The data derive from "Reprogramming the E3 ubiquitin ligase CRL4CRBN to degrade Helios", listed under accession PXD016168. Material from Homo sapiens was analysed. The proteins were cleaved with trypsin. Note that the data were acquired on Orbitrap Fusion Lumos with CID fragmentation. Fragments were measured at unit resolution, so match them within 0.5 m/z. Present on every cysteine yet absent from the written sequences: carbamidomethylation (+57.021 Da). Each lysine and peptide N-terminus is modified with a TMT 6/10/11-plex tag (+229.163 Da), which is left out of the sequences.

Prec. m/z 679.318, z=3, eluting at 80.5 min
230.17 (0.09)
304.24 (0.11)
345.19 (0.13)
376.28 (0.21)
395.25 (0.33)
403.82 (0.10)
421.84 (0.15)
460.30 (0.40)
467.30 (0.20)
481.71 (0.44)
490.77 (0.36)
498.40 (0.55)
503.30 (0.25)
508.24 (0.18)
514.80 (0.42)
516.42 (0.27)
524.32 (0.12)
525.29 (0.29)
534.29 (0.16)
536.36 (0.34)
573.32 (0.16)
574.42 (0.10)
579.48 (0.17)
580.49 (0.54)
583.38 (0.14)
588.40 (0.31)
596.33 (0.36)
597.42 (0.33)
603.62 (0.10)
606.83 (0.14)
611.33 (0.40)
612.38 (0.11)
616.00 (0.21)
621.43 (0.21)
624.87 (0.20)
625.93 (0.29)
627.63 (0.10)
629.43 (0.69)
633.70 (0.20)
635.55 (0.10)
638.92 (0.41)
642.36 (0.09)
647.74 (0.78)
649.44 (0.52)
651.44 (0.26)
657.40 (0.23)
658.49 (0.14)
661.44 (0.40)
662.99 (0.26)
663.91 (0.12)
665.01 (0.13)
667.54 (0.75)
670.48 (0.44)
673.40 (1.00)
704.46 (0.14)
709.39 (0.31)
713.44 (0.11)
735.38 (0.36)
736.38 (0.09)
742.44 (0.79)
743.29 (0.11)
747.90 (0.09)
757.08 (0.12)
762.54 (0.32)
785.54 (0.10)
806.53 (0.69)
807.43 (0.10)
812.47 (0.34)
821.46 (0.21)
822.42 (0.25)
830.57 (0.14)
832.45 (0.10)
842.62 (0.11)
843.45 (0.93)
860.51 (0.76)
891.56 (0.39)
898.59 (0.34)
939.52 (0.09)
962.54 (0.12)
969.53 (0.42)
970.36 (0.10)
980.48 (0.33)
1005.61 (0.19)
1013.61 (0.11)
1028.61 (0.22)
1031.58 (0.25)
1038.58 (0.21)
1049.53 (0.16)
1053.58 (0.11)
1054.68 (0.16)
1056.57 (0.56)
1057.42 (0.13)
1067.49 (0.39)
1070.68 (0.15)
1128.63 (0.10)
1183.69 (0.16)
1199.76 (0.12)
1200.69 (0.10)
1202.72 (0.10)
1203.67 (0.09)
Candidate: DYINAYSHTMSEYGR, probability 99%
Mods: only the fixed ones | Share of listed intensity explained: 37% | Backbone bonds with an ion: 12 of 14 | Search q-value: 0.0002 | From protein: Syntaxin-18 (STX18, Q9P2W9) | Protein positions: 73-87 | Organism: Homo sapiens
Fragment ions:
  345.19 b1
  395.25 y3
  490.77 y8 2+
  508.24 b2
  524.32 y4
  534.29 y9 2+
  611.33 y5
  612.38 y5 13C
  616.00 y10 2+
  621.43 b3
  647.74 b9 2+
  651.44 y11 2+
  673.40 prec-H2O 3+
  713.44 b10 2+
  735.38 b4
  736.38 b4 13C
  742.44 y6
  743.29 y6 13C
  747.90 b11-H2O 2+
  757.08 b11 2+
  806.53 b5
  807.43 b5 13C
  821.46 b12 2+
  843.45 y7
  969.53 b6
  970.36 b6 13C
  980.48 y8
  1038.58 b7-H2O
  1056.57 b7
  1057.42 b7 13C
  1067.49 y9